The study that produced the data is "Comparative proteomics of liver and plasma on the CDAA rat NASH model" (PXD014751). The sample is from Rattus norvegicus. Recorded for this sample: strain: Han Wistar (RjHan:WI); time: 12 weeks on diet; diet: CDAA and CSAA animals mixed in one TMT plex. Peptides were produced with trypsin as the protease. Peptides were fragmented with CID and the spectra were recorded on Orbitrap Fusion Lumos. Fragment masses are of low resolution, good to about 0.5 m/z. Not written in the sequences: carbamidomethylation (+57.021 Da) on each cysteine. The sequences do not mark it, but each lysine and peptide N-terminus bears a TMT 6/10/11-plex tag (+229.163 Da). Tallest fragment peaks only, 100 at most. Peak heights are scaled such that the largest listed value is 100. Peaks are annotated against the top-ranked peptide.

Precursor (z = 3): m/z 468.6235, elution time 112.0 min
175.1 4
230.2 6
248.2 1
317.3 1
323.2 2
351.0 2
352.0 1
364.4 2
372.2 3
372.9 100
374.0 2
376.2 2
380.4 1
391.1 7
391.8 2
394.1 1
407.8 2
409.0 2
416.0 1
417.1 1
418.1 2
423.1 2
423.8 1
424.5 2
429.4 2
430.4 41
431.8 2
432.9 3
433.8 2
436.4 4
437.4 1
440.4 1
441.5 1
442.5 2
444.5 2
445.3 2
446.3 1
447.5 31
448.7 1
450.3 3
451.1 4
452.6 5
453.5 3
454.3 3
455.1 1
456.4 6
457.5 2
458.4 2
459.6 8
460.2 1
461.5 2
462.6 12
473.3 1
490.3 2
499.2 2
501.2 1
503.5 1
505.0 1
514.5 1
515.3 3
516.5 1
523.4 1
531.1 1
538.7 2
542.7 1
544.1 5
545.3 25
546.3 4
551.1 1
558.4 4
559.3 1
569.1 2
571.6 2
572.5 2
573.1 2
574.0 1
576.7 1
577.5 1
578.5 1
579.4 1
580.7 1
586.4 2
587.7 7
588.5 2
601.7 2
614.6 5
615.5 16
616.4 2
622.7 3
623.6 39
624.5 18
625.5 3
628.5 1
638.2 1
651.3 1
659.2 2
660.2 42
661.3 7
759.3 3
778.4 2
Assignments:
| m/z | ion |
|---|---|
| 175.1 | y_1 |
| 372.9 | y_4(2+) |
| 430.4 | b_2 or y_5(2+) |
| 462.6 | prec-18(3+) |
| 545.3 | b_3 |
| 546.3 | b_3 M+1 |
| 615.5 | b_7(2+) |
| 660.2 | b_4 |
| 661.3 | b_4 M+1 |
| 759.3 | b_5 |
Leading candidate: SIDDVIKR (confidence 95%)
Modified residues: only the fixed ones
Theoretical neutral mass: 1402.8550 Da
Precursor mass error: -4.5 ppm
Matched intensity: 48%
Bonds covered: 4 of 7
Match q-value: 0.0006
Neutral mass: 1402.849 Da
Order not shown by the fragments: S1-D3, I6-K7